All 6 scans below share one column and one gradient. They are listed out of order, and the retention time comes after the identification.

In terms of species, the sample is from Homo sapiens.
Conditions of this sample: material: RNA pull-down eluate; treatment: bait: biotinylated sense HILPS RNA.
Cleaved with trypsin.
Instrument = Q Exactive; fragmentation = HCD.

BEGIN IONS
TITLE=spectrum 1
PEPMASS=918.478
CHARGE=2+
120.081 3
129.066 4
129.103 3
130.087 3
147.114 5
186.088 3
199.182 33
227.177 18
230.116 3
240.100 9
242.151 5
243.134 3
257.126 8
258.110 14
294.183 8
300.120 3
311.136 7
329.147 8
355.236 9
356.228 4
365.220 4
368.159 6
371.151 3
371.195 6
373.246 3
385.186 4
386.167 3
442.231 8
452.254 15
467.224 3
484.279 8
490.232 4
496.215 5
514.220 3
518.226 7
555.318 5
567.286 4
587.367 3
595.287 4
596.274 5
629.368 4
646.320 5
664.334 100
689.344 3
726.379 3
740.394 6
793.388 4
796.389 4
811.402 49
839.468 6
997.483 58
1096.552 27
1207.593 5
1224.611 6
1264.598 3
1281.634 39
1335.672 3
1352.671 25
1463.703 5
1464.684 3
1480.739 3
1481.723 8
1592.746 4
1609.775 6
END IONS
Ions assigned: immonium F (120.081); internal-AG (129.066); y1-H2O (129.103); y1-NH3 (130.087); y1 (147.114); internal-GQ (186.088); a2 (199.182); b2 (227.177); internal-QQ[Deamidated]-CO (230.116); internal-IQ (242.151); internal-AGQ (257.126); internal-QQ[Deamidated] (258.110); y2 (294.183); internal-PDS (300.120); internal-QQ[Deamidated]A (329.147); b3 (355.236); y3 (365.220); internal-IQQ[Deamidated] (371.195); internal-QQ[Deamidated]AG (386.167); internal-IQQ[Deamidated]A (442.231); y4 (452.254); b4 (484.279); internal-PDSAF (518.226); b5 (555.318); y5 (567.286); y6-H2O (646.320); y6 (664.334); b7 (740.394); y7-H2O (793.388); y14-H2O++ (796.389); y7 (811.402); b8 (839.468); y8 (997.483); y9 (1096.552); y10-NH3 (1207.593); y10 (1224.611); y11-NH3 (1264.598); y11 (1281.634); y12 (1352.671); y13-H2O (1463.703); y13-NH3 (1464.684); y13 (1481.723); y14-NH3 (1592.746); y14 (1609.775)
ID: IIQQ[Deamidated]AGQVWFPDSAFK (secure, 99%)
RT: 94.2 min

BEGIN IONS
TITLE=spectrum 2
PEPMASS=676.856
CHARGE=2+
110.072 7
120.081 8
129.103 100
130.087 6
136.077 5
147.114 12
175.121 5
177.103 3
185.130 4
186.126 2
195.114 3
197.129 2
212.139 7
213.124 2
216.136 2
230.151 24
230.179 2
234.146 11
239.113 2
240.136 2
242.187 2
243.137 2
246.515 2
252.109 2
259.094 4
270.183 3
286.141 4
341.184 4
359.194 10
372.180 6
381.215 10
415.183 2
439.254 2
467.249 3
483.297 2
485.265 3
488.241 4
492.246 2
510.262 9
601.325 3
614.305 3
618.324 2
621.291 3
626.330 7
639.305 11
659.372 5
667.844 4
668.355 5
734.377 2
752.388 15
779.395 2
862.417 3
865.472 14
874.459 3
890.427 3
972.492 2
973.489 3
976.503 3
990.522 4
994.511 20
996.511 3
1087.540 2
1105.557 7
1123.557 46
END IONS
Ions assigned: immonium F (120.081); y1-H2O (129.103); y1-NH3 (130.087); y1 (147.114); b2-H2O (212.139); b2-NH3 (213.124); y2-H2O (216.136); b2 (230.151); y2 (234.146); internal-Q[Deamidated]I (243.137); internal-EQ[Deamidated] (259.094); b3-H2O (341.184); b3 (359.194); internal-EQ[Deamidated]I (372.180); y3 (381.215); internal-EQ[Deamidated]IL (485.265); b4 (488.241); y4-H2O (492.246); y4 (510.262); b5 (601.325); y5-H2O (621.291); y10++ (626.330); y5 (639.305); prec-H2O++ (667.844); y6-H2O (734.377); y6 (752.388); y7 (865.472); b8 (972.492); y8-H2O (976.503); y8 (994.511); y9-H2O (1105.557); y9 (1123.557)
ID: TKEQ[Deamidated]ILEEFSK (secure, 99%)
RT: 75.2 min

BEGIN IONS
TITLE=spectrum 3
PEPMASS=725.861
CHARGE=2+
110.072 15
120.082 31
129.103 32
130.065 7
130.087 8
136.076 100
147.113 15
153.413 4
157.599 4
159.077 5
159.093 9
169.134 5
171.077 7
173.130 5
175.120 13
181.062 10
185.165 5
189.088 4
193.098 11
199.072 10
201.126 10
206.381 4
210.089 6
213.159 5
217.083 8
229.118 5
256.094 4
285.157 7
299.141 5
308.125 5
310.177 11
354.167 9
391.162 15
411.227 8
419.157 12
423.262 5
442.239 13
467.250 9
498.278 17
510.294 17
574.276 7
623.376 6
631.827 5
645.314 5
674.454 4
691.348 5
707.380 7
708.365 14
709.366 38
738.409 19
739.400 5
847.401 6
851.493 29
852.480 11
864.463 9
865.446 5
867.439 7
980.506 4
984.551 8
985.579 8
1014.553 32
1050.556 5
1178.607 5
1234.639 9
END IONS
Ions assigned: y1-H2O (129.103); y1-NH3 (130.087); immonium Y (136.076); y1 (147.113); a2 (189.088); b2-H2O (199.072); b2 (217.083); b3-H2O (256.094); internal-SGY (308.125); y2 (310.177); b4-H2O (419.157); y3 (423.262); y4 (510.294); y5 (623.376); y6 (738.409); y7 (851.493); y8 (1014.553); y10 (1234.639)
ID: ESGYYLDISLYK (secure, 99%)
RT: 90.5 min

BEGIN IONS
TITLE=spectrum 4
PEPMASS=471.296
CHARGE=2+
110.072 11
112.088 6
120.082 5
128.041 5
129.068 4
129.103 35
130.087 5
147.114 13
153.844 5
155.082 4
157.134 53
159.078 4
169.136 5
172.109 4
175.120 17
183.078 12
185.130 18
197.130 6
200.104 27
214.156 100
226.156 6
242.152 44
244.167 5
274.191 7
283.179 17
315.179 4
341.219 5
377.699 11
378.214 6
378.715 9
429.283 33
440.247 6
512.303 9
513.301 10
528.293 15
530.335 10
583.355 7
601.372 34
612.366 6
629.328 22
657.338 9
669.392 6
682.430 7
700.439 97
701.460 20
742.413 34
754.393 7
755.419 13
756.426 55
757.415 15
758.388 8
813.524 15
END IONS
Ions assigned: b1 (129.068); y1-H2O (129.103); y1-NH3 (130.087); y1 (147.114); internal-PG (155.082); a2 (214.156); b2 (242.152); internal-PGK (283.179); b3 (341.219); y4 (429.283); b5 (513.301); y5 (530.335); y6-H2O (583.355); y6 (601.372); y7-H2O (682.430); y7 (700.439); y8 (813.524)
ID: [Carbamidomethyl]-ALVATPGKK (probable, 85%); something else (outside chance, 15%)
RT: 40.7 min

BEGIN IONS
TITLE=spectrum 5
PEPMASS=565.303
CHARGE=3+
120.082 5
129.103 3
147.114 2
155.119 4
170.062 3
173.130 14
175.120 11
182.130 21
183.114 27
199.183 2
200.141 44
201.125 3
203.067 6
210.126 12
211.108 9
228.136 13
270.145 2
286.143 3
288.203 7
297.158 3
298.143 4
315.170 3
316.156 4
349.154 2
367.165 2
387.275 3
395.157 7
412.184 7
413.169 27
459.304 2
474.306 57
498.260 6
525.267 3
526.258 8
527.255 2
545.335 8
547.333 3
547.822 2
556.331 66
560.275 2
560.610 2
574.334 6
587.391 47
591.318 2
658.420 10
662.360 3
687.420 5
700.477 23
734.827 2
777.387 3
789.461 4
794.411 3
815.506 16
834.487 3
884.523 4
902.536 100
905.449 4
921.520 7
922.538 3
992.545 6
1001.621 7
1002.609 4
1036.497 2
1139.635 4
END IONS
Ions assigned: y1-H2O (129.103); y1 (147.114); b2-H2O (182.130); b2-NH3 (183.114); b2 (200.141); y5 (545.335); b5 (591.318); y6 (658.420); b6 (662.360); b7 (777.387); y7 (789.461); b8 (905.449); b9 (1036.497)
ID: KAYVEAN[Deamidated]QMLGDLIK (probable, 90%); KAYVEANQ[Deamidated]MLGDLIK (outside chance, 5%)
RT: 90.6 min

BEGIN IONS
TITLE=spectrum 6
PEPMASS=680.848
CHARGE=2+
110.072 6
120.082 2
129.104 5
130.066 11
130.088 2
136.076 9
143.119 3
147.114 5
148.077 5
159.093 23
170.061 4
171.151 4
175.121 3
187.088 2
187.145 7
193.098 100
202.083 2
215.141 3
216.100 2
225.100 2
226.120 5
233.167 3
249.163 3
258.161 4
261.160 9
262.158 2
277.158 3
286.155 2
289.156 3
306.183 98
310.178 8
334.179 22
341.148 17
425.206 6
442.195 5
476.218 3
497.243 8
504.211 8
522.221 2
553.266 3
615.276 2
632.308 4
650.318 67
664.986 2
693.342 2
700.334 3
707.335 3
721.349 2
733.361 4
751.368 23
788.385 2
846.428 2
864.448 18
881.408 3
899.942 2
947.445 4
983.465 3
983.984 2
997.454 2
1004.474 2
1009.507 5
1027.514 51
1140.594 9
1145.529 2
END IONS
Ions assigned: y1-H2O (129.104); y1-NH3 (130.088); immonium Y (136.076); y1 (147.114); internal-LT-CO (187.145); a1 (193.098); internal-LT (215.141); internal-PQ (226.120); internal-LY-CO (249.163); internal-LY (277.158); a2 (306.183); y2 (310.178); b2 (334.179); internal-PQD (341.148); y3 (425.206); internal-TPQD (442.195); b3 (497.243); internal-PQDY (504.211); y4 (553.266); y5-H2O (632.308); y5 (650.318); y6-H2O (733.361); y6 (751.368); y7 (864.448); y8-H2O (1009.507); y8 (1027.514); y9 (1140.594)
ID: [Carbamidomethyl]-YLYLTPQDYK (probable, 85%); something else (outside chance, 15%)
RT: 82.1 min